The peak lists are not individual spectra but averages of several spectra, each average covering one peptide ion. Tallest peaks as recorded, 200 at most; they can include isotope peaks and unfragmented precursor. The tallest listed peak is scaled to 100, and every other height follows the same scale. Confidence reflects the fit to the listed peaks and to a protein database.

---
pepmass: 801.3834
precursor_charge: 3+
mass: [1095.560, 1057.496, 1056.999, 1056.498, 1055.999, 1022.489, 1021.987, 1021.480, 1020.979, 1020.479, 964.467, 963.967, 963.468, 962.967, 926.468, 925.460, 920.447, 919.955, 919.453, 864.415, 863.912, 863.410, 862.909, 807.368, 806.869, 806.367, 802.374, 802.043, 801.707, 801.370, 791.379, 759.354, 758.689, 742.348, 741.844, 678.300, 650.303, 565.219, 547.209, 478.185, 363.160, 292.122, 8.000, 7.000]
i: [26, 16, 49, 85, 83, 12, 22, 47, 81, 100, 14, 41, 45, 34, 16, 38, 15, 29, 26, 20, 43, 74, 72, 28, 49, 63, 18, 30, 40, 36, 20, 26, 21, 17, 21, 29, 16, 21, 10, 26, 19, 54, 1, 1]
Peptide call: AGYADSLIEEEEGLNDHN[Deamidated]VVVK
Match probability: 0.45
Other candidates: AGYADSLIEEEEGLN[Deamidated]DHNVVVK (confidence 0.45)
Peak identities (first sequence):
- 1020.479: y18++
- 1056.498: y19++ 13C
- 1055.999: y19++
- 1020.979: y18++ 13C
- 863.410: y15++ 13C
- 862.909: y15++
- 806.367: y14++
- 292.122: b3
- 806.869: y14++ 13C
- 1056.999: y19++ 13C2
- 1021.480: y18++ 13C2
- 963.468: y17++ 13C
- 863.912: y15++ 13C2
- 963.967: y17++ 13C2
- 801.707: parent+++ 13C
- 925.460: y8
- 801.370: parent+++
- 962.967: y17++
- 802.043: parent+++ 13C2
- 919.955: y16++ 13C
- 678.300: b7
- 807.368: y14++ 13C2
- 478.185: b5
- 1095.560: y10
- 919.453: y16++
- 1021.987: y18++ 13C3
- 741.844: y13++
- 758.689: y20+++
- 565.219: b6
- 791.379: b8
- 864.415: y15++ 13C3
- 363.160: b4
- 802.374: parent+++ 13C3
- 742.348: y13++ 13C
- 650.303: a7
- 1057.496: y19++ 13C3
- 926.468: y8 13C
- 920.447: y16++ 13C2
- 964.467: y17++ 13C3
- 547.209: b6-H2O

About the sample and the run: The sample was taken from Zea mays. Fragmentation method: CID.